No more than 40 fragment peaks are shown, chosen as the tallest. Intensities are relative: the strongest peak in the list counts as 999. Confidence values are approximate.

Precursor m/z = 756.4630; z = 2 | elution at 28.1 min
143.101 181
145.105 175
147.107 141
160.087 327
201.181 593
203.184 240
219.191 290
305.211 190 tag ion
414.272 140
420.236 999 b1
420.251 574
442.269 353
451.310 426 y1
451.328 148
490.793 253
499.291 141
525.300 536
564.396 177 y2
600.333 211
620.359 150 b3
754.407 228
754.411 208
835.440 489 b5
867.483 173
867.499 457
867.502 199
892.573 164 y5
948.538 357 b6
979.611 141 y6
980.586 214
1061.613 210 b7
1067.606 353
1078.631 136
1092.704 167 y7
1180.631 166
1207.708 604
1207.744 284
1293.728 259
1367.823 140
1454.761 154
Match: [+304.2054]-DLSSQLLK[+304.2054] - 0.99
Formula: C53[13C]14H118N16[15N]2O20
Share of listed intensity explained: 31%
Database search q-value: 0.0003
Source protein: Cytoplasmic dynein 1 heavy chain 1 (Dync1h1, Q9JHU4)
Organism: Mus musculus

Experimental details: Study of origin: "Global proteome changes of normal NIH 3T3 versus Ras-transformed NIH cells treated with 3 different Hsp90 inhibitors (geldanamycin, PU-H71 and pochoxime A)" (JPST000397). Sample species: Mus musculus. The sample: material: cultured fibroblast cells; time: 24 h treatment; medium: DMEM with 10% fetal bovine serum; mixed in run: normal NIH-3T3 and Ras-transformed NIH-3T3 cells treated with vehicle (DMSO), geldanamycin, PU-H71 or pochoxime A. The protein sample was treated with trypsin for digestion. Which instrument? TripleTOF 5600.